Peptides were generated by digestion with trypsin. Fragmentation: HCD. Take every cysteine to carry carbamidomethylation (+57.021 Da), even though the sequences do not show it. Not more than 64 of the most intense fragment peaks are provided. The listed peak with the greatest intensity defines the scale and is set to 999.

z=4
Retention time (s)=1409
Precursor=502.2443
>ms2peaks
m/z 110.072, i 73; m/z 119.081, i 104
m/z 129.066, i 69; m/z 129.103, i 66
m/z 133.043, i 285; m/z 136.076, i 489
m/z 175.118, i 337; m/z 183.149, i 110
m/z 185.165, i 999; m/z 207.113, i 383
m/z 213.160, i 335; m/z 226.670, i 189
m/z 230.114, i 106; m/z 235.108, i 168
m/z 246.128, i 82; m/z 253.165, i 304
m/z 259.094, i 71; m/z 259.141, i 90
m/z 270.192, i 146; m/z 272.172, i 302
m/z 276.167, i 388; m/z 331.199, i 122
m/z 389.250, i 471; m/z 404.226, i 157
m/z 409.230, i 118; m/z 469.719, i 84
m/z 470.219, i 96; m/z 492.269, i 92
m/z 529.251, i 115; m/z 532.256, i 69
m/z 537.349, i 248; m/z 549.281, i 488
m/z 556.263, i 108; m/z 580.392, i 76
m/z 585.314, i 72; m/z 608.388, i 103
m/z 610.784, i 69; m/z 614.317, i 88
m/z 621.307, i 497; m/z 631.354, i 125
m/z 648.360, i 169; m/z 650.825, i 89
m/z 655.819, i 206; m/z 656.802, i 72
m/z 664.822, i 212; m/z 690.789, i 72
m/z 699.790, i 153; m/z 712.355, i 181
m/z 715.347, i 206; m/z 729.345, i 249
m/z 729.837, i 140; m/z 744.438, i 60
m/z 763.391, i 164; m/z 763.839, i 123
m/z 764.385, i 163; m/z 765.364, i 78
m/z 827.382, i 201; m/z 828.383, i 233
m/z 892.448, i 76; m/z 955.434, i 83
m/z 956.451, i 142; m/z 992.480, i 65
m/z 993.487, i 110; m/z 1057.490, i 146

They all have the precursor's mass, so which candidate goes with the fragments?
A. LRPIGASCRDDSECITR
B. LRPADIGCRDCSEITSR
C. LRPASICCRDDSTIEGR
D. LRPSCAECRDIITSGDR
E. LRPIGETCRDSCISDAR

Option: A; peptide: LRPIGASCRDDSECITR.

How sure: 99%
Fragment assignments: 133.04 -> immonium C(cam) | 175.12 -> y1+ | 253.17 -> b2-NH3+ | 259.14 -> y2-NH3+ | 270.19 -> b2+ | 276.17 -> y2+ | 389.25 -> y3+ | 532.26 -> y4-NH3+ | 537.35 -> b5+ | 549.28 -> y4+ | 580.39 -> a6+ | 608.39 -> b6+ | 621.31 -> b11++ | 655.82 -> b12-H2O++ | 664.82 -> b12++ | 690.79 -> y11-H2O++ | 699.79 -> y11++ | 729.35 -> b13++